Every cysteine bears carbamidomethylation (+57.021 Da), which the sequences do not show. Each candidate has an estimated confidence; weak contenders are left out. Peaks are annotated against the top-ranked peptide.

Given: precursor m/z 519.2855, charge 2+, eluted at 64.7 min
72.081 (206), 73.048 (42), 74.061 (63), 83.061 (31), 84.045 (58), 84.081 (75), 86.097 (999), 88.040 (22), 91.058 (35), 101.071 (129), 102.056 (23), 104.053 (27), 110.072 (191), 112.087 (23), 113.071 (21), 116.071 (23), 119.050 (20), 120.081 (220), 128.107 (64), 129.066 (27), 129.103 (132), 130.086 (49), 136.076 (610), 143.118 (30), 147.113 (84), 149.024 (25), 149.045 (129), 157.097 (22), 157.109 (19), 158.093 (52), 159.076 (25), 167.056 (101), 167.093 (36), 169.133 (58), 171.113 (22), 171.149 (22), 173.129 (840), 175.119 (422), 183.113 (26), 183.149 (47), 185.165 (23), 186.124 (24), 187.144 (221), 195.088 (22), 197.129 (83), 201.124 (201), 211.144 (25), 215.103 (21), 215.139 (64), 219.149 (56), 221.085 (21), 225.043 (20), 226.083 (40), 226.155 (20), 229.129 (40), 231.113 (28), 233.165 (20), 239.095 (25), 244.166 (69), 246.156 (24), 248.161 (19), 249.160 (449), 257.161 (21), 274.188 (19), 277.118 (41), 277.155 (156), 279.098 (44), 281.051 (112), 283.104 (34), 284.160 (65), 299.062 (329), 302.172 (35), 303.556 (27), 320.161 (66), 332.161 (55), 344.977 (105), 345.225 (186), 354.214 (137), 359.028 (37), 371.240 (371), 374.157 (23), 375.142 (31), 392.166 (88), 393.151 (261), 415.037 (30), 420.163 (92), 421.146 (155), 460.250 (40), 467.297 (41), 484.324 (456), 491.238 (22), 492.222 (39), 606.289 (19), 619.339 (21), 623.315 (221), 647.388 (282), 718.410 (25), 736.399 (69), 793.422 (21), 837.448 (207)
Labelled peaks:
72.081 V immonium
74.061 a1
86.097 L/I immonium
88.040 D immonium
112.087 R-NH3 immonium
136.076 Y immonium
143.118 int. VA-CO
157.109 y1-H2O
158.093 y1-NH3
171.113 int. VA
173.129 a2
175.119 y1
183.113 b2-H2O
187.144 int. TI-CO
197.129 int. TI-H2O
201.124 b2
215.103 int. DV
215.139 int. TI
229.129 y2-NH3
246.156 y2
249.160 int. IY-CO
277.155 int. IY
279.098 int. YD
284.160 b3-H2O
302.172 b3
345.225 y3
460.250 y4
606.289 y5-NH3
623.315 y5
736.399 y6
837.448 y7
Match: TVTIYDVAR
Estimated confidence: 99%
Chemical formula: C46H76N12O15; Cleavages seen: 7 of 8; Protein: Catabolite control protein A (ccpA, P67655); Protein positions: 2-10; Protein's organism: Staphylococcus aureus; Neutral mass: 1036.556 Da

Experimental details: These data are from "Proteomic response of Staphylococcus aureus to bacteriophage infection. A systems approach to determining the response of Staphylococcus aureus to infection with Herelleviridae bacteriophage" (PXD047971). Derived from Staphylococcus aureus. Sample conditions: strain: SA191REV (sequence type 239); material: cells; medium: LB. Proteolysis was carried out with trypsin. The measurements were made on Q Exactive HF.